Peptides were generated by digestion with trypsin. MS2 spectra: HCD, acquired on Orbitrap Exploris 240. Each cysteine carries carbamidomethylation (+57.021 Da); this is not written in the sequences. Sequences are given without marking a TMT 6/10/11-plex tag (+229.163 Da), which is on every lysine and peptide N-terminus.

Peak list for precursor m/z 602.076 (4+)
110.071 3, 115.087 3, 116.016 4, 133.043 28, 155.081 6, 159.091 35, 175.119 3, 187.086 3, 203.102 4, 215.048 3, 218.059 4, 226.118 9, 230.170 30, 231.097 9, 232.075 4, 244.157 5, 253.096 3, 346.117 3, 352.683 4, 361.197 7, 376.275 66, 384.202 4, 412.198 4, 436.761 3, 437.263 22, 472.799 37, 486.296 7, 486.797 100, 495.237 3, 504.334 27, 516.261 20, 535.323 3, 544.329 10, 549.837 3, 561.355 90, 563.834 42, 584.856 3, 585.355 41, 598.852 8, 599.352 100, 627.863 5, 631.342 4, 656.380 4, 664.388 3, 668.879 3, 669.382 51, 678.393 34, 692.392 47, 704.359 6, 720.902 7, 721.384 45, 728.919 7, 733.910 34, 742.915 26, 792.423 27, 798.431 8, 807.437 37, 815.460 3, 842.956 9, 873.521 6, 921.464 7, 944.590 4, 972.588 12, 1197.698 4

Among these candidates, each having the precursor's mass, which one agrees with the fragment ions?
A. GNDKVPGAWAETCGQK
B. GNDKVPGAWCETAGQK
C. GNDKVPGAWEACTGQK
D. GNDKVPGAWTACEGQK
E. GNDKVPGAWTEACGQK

E fits best. b and y ions matched: 17 for A, 13 for B, 14 for C, 15 for D and 20 for E.

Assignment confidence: 99%
Assignments: b(5)++ (486.797), b(8)++ (599.352), y(3)+ (561.355), y(1)+ (376.275), b(9)++ (692.392), y(4)+ (721.384), b(7)++ (563.834), b(11)++ (807.437), immonium W (159.091), b(10)-H2O++ (733.910), tag ion (230.170), immonium C(cam) (133.043), y(2)+ (504.334), y(5)+ (792.423), b(10)++ (742.915), b(4)++ (437.263), b(3)+ (516.261), b(5)+ (972.588), y(3)-NH3+ (544.329), internal-PGA (226.118), internal-TE (231.097), b(12)++ (842.956), b(11)-H2O++ (798.431), y(6)+ (921.464), y(4)++ (361.197), internal-PG (155.081), y(4)-NH3+ (704.359), b(4)+ (873.521), y(2)-NH3++ (244.157), internal-CG (218.059), a(5)+ (944.590), internal-AC (232.075), b(8)+ (1197.698), internal-PGAW (412.198), y(4)-NH3++ (352.683), internal-TE-CO (203.102), b(6)++ (535.323), internal-CGQ (346.117)